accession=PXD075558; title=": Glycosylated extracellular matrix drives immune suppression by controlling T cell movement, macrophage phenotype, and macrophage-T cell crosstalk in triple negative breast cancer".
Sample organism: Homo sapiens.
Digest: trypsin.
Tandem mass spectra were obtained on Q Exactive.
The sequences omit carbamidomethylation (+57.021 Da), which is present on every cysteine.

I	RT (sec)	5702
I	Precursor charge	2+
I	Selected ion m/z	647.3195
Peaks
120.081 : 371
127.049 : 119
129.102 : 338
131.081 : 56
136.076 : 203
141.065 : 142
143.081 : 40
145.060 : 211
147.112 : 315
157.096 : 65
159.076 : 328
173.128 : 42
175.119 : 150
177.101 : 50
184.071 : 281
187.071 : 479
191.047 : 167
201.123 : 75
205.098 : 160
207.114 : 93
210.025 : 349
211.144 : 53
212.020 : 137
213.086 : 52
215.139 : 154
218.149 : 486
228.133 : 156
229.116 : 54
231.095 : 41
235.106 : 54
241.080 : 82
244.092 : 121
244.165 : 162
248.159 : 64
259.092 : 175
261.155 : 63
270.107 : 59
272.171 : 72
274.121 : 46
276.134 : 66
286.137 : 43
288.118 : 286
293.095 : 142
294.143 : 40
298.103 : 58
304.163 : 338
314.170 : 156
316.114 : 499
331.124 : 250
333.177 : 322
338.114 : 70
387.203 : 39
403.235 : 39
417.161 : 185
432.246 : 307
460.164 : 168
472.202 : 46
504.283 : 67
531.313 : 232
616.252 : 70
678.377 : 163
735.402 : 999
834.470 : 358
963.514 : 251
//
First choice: (carb)-TGEEVGFVVDAK
Confidence in the match: strong, 90%
Modified residues: carbamylation on the N-terminus; Molecular formula: C56H88N14O21; Error: -0.3 ppm; Intensity explained: 69%; Protein: Filamin-B (FLNB, O75369); Taxon: Homo sapiens; Measured neutral mass: 1292.624 Da
Ions assigned:
- 735.402: y7+
- 316.114: int GEE
- 218.149: y2+
- 187.071: int GE
- 120.081: imm(F)
- 834.470: y8+
- 129.102: y1-H2O+
- 304.163: int VGF
- 159.076: int GE-CO
- 333.177: y3+
- 147.112: y1+
- 432.246: y4+
- 184.071: b2-H2O+
- 963.514: y9+
- 331.124: b3+
- 531.313: y5+
- 145.060: b1+
- 259.092: int EE
- 460.164: b4+
- 678.377: y6+
- 205.098: int GF
- 314.170: int VVD
- 241.080: int EE-H2O
- 201.123: y2-NH3+
- 616.252: b6+
- 157.096: int VG
- 298.103: int GEE-H2O
- 229.116: int EV
- 177.101: int GF-CO
- 286.137: int EVG
- 231.095: int EE-CO
- 403.235: int VGFV